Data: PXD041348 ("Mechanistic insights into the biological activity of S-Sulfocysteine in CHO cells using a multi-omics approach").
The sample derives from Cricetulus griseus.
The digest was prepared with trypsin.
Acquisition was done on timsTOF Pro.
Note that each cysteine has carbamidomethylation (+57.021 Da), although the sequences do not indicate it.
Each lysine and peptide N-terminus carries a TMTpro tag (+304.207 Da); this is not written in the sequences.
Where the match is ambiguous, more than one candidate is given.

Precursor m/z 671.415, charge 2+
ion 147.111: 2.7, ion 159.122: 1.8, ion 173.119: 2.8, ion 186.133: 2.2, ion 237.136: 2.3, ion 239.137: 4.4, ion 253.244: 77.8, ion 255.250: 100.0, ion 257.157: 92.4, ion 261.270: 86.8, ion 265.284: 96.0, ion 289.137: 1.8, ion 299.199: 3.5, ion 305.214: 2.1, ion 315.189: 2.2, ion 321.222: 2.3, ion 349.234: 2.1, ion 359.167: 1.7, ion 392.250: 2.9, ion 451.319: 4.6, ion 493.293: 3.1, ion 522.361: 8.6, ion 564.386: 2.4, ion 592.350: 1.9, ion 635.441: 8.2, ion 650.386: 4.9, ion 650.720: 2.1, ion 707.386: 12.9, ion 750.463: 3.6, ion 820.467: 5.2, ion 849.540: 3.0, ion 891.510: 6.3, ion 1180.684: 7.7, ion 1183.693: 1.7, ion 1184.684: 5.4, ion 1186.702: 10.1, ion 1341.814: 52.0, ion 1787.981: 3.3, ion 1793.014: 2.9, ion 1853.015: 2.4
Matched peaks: 451.319 is y1 +K, 522.361 is y2 +A, 635.441 is y3 +L, 750.463 is y4 +D, 849.540 is y5 +V, 392.250 is b1 +S, 493.293 is b2 +T, 707.386 is b4 +VD, 820.467 is b5 +L, 891.510 is b6 +A, 1341.814 is precursor, 305.214 is tag ion
Shortlist:
1) STVDLAK (confidence 0.90)
Mods: only the fixed ones
Molecular formula: C47[13C]14H106N10[15N]4O18
Calculated monoisotopic mass: 1340.8161 Da
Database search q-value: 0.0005
Observed mass: 1340.815 Da
Order taken from the database: none